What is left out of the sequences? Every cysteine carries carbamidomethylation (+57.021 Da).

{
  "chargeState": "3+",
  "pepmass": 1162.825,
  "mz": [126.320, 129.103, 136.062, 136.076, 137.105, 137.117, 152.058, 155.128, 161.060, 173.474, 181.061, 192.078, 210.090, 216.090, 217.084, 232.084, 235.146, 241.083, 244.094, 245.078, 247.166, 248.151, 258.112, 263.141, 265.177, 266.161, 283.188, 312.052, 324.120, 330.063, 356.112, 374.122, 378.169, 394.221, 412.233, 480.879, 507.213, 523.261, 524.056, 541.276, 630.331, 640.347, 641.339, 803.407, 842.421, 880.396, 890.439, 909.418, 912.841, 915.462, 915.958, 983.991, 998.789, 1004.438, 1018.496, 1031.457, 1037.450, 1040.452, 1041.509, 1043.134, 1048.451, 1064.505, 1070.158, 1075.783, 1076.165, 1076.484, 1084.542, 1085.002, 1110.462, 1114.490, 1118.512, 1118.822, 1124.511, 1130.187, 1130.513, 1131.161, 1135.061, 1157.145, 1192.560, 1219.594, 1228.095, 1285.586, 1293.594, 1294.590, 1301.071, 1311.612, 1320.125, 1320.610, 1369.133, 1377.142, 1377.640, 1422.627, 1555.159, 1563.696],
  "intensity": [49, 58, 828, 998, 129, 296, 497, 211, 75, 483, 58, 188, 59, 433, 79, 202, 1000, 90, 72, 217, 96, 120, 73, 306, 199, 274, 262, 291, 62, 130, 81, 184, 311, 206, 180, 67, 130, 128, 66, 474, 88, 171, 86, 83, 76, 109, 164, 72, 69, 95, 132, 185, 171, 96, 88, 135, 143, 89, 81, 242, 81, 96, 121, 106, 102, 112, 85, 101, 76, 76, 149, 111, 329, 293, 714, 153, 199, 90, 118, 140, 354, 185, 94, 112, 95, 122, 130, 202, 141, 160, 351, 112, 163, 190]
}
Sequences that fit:
* YVDEENS[Phospho]DGETSNHR[Label:13C(6)15N(4)]LQETSSQSYVEEQK[Label:13C(6)15N(2)] [99%]
Chemical formula: C126[13C]12H211N34[15N]6O63P
Theoretical neutral mass: 3485.4499 Da
Share of listed intensity explained: 59%
Protein match: Protein KRI1 homolog (KRI1, Q8N9T8)
Species: Homo sapiens
Observed mass: 3485.453 Da
Stretches of unproven order: Y1-V2, E5-S7, G9-E10, S12-N13, R15-Q17
Marked peaks: a(2) 235.146, imm Y 136.076, precursor-H3PO4(3+)+i 1130.513, y(4) 541.276, y(21)(2+) 1228.095, y(24)-H3PO4(2+)+i 1377.640, b(3) 378.169, b(2) 263.141, y(1)-H2O 137.117, precursor-H3PO4(3+) 1130.187, y(2)-NH3 266.161, y(2) 283.188, int. DE 245.078, y(1) 155.128, y(3)-H2O 394.221, y(23)-H3PO4(2+)+i 1320.610, y(19)(2+) 1135.061, y(2)-H2O 265.177, y(27)-H3PO4(2+) 1563.696, y(16)(2+) 983.991, y(22)(2+) 1285.586, int. DEE 374.122, y(3) 412.233, y(5) 640.347, y(7) 890.439, y(26)(2+) 1555.159, y(24)-H3PO4(2+) 1377.142, y(21)-NH3(2+) 1219.594, y(15)(2+)+i 915.958, y(23)-H3PO4(2+) 1320.125, b(4) 507.213, y(4)-H2O 523.261, y(10) 1192.560, y(12) 1422.627, y(11)+i 1294.590, y(15)(2+) 915.462, y(11) 1293.594, precursor-NH3(3+) 1157.145, y(8) 1018.496, y(18)(2+) 1084.542, y(6) 803.407, b(18)-H3PO4(2+) 1048.451, int. DEE-H2O 356.112, int. DE-CO 217.084, int. QE 258.112, int. EN 244.094

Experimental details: The specimen is from Homo sapiens. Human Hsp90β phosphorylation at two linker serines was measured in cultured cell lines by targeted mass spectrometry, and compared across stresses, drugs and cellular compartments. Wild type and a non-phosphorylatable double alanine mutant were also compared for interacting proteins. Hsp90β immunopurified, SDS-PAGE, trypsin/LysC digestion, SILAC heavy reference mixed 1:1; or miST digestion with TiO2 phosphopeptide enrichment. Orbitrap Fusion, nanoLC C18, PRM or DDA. The mass spectrometer used for acquisition was Orbitrap Fusion.